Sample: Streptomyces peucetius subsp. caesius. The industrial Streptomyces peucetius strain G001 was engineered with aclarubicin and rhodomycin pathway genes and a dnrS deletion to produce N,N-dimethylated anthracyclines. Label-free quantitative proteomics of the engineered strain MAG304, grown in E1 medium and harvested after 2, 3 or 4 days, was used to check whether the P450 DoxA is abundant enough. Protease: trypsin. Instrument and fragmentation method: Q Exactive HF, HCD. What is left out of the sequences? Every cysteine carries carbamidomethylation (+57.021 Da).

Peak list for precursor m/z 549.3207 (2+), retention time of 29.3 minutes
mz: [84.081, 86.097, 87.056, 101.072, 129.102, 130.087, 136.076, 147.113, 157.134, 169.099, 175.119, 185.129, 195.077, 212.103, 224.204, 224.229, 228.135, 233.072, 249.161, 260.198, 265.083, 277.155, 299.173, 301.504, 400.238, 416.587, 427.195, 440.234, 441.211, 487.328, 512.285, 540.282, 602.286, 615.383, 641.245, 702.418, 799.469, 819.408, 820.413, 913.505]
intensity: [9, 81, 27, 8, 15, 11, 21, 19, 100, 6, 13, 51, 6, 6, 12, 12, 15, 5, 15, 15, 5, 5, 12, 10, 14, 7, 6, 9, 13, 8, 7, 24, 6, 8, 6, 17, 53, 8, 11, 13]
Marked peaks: a2 = 157.13 | Imm-L/I = 86.10 | y7 = 799.47 | b2 = 185.13 | Imm-N = 87.06 | internal PSQQV = 540.28 | y1 = 147.11 | y6 = 702.42 | internal LN = 228.14 | y1-18 = 129.10 | y2 = 260.20 | y7^2+ = 400.24 | internal PSQQ = 441.21 | y8 = 913.51 | b3 = 299.17 | y1-17 = 130.09 | Imm-K-17 = 84.08 | Imm-Q = 101.07 | y5 = 615.38 | y4 = 487.33 | internal NP = 212.10 | internal NPSQ = 427.20
Top candidate: ALNPSQQVIK (99%)
Modifications: none; Formula: C48H84N14O15; Theoretical neutral mass: 1096.6241 Da; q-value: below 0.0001; Source protein: Signal recognition particle protein (ffh, A0ABY6IG31); Protein positions: 67-76; Measured neutral mass: 1096.627 Da